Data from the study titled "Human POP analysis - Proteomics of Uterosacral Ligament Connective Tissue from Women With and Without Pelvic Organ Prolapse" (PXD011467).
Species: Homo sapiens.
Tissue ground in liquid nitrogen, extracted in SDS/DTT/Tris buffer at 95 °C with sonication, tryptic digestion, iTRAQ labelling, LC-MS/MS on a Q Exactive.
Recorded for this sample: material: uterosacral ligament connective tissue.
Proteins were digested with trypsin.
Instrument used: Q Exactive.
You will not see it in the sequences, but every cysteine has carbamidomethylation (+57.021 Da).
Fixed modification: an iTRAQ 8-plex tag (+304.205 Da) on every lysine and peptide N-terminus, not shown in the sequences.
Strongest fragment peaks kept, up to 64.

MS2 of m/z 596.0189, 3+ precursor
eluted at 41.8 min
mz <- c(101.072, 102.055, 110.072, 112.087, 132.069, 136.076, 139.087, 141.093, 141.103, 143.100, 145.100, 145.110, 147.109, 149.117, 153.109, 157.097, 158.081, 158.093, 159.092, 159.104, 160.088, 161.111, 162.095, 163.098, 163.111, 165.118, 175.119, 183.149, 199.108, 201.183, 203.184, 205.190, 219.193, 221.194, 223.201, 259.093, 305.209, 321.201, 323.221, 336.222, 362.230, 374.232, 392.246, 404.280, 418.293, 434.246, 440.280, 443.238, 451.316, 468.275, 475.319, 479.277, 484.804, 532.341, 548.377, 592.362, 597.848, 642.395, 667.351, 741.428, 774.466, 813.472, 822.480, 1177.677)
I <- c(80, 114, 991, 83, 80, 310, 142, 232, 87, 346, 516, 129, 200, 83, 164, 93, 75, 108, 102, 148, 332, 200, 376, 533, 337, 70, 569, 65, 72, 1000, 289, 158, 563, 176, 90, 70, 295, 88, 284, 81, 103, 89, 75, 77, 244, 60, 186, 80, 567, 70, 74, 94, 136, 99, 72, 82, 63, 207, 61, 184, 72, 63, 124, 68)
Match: SSLPEGIRPGTVLR (90%)
Modified residues: only the fixed ones | Molecular formula: C71[13C]7H136N23[15N]O23 | Theoretical neutral mass: 1785.0415 Da | Precursor mass error: -3.7 ppm | Cleavages seen: 6 of 13 | Protein: Galectin-7 (LGALS7, P47929) | Residues: 8-21 | Organism: Homo sapiens | Measured neutral mass: 1785.035 Da | Order not fixed by the main ion series: P4-E5, G6-R8, P9-L13
Explained peaks: y1 175.119; y6 642.395; y9++ 484.804; y11++ 597.848; b1 392.246; b2 479.277; b3 592.362; y1-NH3 158.093; y11-NH3 1177.677; E immonium 102.055; R-NH3 immonium 112.087